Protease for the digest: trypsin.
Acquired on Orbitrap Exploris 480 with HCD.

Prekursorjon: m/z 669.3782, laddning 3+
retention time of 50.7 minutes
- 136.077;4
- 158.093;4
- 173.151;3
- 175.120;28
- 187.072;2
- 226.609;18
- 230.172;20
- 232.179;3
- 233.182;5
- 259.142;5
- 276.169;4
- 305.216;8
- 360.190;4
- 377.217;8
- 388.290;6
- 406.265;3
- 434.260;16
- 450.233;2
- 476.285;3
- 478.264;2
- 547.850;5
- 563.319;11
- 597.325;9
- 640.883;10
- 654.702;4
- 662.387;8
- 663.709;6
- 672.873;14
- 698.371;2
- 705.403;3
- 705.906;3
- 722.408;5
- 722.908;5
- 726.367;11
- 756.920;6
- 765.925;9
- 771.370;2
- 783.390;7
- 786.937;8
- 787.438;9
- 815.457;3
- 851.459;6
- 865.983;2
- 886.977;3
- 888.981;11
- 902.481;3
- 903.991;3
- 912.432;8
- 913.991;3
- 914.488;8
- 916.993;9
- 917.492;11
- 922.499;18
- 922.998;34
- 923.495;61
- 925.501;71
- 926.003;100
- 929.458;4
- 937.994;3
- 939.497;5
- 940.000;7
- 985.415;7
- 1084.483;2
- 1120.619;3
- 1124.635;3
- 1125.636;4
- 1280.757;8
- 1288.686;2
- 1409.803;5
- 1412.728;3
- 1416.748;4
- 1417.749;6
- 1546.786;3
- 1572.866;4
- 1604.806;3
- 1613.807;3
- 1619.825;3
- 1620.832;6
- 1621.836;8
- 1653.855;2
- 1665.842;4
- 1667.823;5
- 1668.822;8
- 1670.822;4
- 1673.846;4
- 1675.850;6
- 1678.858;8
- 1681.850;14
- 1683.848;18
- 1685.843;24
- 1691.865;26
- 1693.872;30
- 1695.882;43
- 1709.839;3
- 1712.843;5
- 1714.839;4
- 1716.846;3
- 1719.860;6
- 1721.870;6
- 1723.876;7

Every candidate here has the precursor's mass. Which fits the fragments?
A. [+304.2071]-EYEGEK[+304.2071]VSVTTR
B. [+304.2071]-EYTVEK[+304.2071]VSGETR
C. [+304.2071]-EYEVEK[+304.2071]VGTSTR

[+304.2071]-EYEGEK[+304.2071]VSVTTR (A). For the b and y ions, the match counts are 23 for A, 10 for B and 12 for C.

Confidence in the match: 99%
Ion assignments: 175.120 y1; 434.260 b1; 672.873 b6++; 726.367 b3; 563.319 y5; 640.883 y9++; 787.438 y11++ 13C; 765.925 b8++; 597.325 b2; 662.387 y6; 912.432 b5; 305.216 cleaved tag; 786.937 y11++; 1280.757 y9; 377.217 y3; 783.390 b4; 663.709 prec-NH3+++; 756.920 b8-H2O++; 547.850 y7++; 722.908 b7++ 13C; 1409.803 y10; 259.142 y2-NH3; 722.408 b7++; 136.077 imm Y; 276.169 y2; 158.093 y1-NH3; 1572.866 y11; 360.190 y3-NH3; 815.457 b9++; 705.906 y10++ 13C; 476.285 y4; 705.403 y10++; 406.265 a1; 865.983 b10++; 698.371 a3